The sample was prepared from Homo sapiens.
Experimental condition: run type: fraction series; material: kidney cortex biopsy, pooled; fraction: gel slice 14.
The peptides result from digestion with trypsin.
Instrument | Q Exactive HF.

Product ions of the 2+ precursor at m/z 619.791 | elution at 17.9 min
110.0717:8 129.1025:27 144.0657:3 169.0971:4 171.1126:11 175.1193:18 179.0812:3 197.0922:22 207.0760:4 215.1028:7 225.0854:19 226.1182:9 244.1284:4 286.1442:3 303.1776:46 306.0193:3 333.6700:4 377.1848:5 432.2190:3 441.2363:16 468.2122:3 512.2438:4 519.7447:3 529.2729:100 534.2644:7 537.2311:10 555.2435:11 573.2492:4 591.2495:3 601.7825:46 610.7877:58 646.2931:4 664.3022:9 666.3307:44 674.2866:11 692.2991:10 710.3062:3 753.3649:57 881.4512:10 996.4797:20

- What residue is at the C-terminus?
  Residue: arginine (R).

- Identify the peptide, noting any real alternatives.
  {"(ac)-EADKSHPEQR": 0.90}

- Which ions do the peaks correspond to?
  immonium H: 110.07
a1: 144.07
y1: 175.12
a2: 215.10
b2-H2O: 225.09
int(DK): 244.13
y2: 303.18
y5²⁺: 333.67
y6²⁺: 377.18
y3: 432.22
y7²⁺: 441.24
b4-H2O: 468.21
y4-NH3: 512.24
y4: 529.27
y9²⁺: 534.26
b5-H2O: 555.24
b5: 573.25
p-H2O²⁺: 610.79
y5: 666.33
b6-H2O: 692.30
b6: 710.31
y6: 753.36
y7: 881.45
y8: 996.48